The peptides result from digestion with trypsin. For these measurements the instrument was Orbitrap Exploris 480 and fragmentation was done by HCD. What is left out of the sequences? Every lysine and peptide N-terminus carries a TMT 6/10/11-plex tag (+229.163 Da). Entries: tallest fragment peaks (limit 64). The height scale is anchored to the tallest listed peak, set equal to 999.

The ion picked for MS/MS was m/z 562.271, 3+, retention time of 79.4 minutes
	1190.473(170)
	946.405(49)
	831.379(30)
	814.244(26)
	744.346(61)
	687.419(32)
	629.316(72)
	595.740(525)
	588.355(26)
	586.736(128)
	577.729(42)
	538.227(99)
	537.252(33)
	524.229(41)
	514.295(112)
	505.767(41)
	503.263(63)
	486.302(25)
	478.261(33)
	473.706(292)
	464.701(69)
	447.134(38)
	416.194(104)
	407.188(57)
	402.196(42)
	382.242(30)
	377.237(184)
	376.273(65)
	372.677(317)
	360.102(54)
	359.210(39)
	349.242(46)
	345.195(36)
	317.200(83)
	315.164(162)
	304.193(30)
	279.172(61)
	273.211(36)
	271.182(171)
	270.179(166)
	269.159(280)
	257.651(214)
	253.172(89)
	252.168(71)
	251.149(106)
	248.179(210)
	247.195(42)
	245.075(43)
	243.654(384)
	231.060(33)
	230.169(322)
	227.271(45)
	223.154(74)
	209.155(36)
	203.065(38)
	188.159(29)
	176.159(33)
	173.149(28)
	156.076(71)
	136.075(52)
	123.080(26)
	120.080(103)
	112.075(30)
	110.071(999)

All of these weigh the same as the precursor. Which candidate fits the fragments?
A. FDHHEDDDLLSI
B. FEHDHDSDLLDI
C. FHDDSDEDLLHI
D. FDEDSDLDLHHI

Which one? C, FHDDSDEDLLHI.

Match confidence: secure
What each peak is: 110.071 immonium H; 120.080 immonium F; 203.065 internal-DS; 230.169 intact tag; 231.060 internal-DD; 245.075 internal-DE; 251.149 y2-H2O+; 257.651 b2++; 269.159 y2+; 315.164 b3++; 349.242 a1+; 360.102 internal-DED; 372.677 b4++; 377.237 b1+; 382.242 y3+; 407.188 b5-H2O++; 416.194 b5++; 447.134 internal-DSDE; 464.701 b6-H2O++; 473.706 b6++; 486.302 a2+; 514.295 b2+; 538.227 b7++; 586.736 b8-H2O++; 595.740 b8++; 629.316 b3+; 744.346 b4+; 831.379 b5+; 946.405 b6+; 1190.473 b8+